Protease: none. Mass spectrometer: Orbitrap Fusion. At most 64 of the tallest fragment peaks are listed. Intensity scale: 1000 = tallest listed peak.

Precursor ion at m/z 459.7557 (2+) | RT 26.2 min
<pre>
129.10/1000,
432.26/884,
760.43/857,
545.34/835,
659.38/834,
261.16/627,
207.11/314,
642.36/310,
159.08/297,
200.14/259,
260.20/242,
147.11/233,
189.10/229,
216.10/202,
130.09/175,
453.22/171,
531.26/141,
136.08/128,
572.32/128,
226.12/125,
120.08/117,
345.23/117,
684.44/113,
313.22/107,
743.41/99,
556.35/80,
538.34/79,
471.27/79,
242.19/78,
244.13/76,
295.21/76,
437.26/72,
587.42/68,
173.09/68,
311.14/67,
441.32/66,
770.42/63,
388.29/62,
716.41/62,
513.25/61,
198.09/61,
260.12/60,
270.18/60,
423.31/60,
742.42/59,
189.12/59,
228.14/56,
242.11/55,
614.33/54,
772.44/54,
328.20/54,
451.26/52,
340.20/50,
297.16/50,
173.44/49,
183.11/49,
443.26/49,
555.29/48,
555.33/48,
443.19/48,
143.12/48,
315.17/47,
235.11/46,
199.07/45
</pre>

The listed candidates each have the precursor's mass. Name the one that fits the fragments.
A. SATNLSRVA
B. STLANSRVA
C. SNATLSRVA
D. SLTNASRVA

A. The counts of b and y ions that match are 8 for A, 3 for B, 4 for C and 3 for D.

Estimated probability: 99%
Peak labels:
  159.08 b2
  173.09 int(AT)
  189.12 y2
  198.09 int(TN-H2O)
  200.14 int(NL-CO)
  216.10 int(TN)
  228.14 int(NL)
  242.11 b3-H2O
  260.12 b3
  297.16 int(NLS-H2O)
  315.17 int(NLS)
  328.20 y3-NH3
  345.23 y3
  432.26 y4
  471.27 int(NLSR)
  545.34 y5
  642.36 y6-NH3
  659.38 y6
  742.42 y7-H2O
  743.41 y7-NH3
  760.43 y7